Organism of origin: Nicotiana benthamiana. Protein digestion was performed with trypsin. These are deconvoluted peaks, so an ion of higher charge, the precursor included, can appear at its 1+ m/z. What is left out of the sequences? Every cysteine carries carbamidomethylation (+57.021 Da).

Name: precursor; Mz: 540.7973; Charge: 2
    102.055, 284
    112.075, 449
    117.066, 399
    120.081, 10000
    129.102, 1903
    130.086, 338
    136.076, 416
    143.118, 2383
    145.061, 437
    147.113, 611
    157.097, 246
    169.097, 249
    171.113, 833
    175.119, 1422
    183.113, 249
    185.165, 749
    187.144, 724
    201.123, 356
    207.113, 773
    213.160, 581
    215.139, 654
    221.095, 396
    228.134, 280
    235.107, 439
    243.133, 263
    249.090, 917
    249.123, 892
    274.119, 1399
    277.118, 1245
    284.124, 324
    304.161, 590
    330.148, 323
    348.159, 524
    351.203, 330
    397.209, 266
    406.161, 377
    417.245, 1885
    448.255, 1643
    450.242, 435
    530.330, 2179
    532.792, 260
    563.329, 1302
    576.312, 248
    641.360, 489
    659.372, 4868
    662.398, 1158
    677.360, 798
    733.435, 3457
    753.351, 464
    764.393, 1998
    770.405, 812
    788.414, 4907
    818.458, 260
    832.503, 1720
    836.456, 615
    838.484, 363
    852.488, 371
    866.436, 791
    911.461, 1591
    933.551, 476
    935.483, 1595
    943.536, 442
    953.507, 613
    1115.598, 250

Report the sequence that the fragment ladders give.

Neutral precursor mass: 1079.580 Da, from m/z 540.7973 at charge 2+.

y fragments, read from the C-terminus, starting with one water and one proton (19.018):
y1 175.119: +156.101 = R
y3 450.242: +275.123 = a gap (could be F + Q, or K + M(+15.99), in either order)
y4 563.329: +113.087 = L/I
y5 662.398: +99.069 = V
y6 733.435: +71.037 = A
y7 832.503: +99.068 = V
y8 933.551: +101.048 = T
Taking the last y ion from MH+ leaves 147.04 = M(+15.99)

The b series is read from the N-terminus and starts from a proton (1.007):
b2 249.090: +248.083 = a gap (could be M(+15.99) + T, in either order)
b3 348.159: +99.069 = V

Together the steps give M[+15.9949]TVAVL{275.123}R, with each open stretch written as its mass. Read L as L or I.

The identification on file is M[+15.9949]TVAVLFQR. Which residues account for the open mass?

FQ accounts for the 275.123 gap (calc. 275.127).
Peptide mass: 1079.580 Da (calculated).

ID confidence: confident, 99%
Peak labels:
120.08,Imm-F
733.44,y6
832.50,y7
175.12,y1
563.33,y4
662.40,y5
249.09,b2
348.16,b3
933.55,y8
450.24,y3
221.10,a2
330.15,b3-H2O